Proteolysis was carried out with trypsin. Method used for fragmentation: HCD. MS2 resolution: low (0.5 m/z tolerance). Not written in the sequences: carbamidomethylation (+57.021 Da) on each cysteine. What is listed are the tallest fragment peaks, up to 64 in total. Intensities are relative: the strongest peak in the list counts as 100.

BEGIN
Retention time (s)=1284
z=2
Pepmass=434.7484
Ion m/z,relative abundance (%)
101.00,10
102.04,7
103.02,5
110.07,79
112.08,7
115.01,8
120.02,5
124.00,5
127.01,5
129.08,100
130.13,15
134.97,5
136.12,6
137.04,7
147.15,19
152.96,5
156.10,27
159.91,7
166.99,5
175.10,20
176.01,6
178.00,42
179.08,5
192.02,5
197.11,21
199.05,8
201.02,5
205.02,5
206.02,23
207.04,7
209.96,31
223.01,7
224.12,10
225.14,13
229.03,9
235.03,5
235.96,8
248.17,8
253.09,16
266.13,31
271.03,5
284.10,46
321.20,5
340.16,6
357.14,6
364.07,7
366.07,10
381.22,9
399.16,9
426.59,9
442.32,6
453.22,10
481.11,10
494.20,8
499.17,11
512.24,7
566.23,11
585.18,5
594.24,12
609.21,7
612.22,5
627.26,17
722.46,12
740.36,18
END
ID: KLDLDHK
ID confidence: 0.99
Mods: none; Elemental formula: C38H65N11O12; Theoretical neutral mass: 867.4814 Da; Mass error: +1.0 ppm; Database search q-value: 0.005; Measured neutral mass: 867.482 Da
Marked peaks: 101.00 = a_1, 110.07 = imm. H, 129.08 = y_1-H2O, 147.15 = y_1, 224.12 = b_2-H2O, 225.14 = b_2-NH3, 266.13 = y_2-H2O, 284.10 = y_2, 340.16 = b_3-NH3, 357.14 = b_3, 381.22 = y_3-H2O, 399.16 = y_3, 442.32 = a_4, 453.22 = b_4-NH3, 494.20 = y_4-H2O, 512.24 = y_4, 609.21 = y_5-H2O, 627.26 = y_5, 740.36 = y_6